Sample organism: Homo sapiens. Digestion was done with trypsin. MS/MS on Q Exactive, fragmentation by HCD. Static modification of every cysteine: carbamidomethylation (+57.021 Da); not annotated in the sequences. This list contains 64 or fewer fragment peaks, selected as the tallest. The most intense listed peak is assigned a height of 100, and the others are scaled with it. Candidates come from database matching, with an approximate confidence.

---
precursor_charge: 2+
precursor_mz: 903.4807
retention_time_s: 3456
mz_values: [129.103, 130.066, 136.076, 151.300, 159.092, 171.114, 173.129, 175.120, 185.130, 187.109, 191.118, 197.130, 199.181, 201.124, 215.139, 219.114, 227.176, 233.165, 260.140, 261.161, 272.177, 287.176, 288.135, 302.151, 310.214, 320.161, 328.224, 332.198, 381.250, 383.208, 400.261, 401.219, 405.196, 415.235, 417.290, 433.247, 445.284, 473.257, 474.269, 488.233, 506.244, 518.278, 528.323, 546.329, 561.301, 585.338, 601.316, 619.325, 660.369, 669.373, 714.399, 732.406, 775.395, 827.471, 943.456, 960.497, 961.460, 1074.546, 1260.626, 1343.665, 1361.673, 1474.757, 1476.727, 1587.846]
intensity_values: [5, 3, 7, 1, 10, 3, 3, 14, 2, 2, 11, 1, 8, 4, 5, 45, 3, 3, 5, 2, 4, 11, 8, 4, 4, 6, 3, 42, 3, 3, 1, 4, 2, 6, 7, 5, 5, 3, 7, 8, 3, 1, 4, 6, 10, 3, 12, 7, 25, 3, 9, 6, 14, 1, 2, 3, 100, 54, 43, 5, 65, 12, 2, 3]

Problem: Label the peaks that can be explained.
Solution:
175.120,y1
474.269,y4
561.301,y5
660.369,y6
775.395,y7
961.460,y9
1074.546,y10
1260.626,y11
1361.673,y12
1474.757,y13
1587.846,y14
219.114,b2
332.198,b3
445.284,b4
546.329,b5
732.406,b6
943.456,y9-H2O
1343.665,y12-H2O
528.323,b5-H2O
714.399,b6-H2O
191.118,a2
417.290,a4
171.114,int(IG)
185.130,int(AL)
187.109,int(VS)
197.130,int(IT-H2O)
199.181,int(LI-CO)
215.139,int(IT)
227.176,int(LI)
260.140,int(TW-CO)
288.135,int(TW)
310.214,int(LIT-H2O)
328.224,int(LIT)
383.208,int(ITW-H2O)
401.219,int(ITW)
159.092,imm W

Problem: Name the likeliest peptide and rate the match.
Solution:
* FALITWIGEN[+0.9840]VSGLQ[+0.9840]R 0.99

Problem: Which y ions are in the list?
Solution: y1, y4, y5, y6, y7, y9, y10, y11, y12, y13 and y14.

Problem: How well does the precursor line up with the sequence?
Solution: By calculation the m/z is 903.4753, which means an error of +6.0 ppm.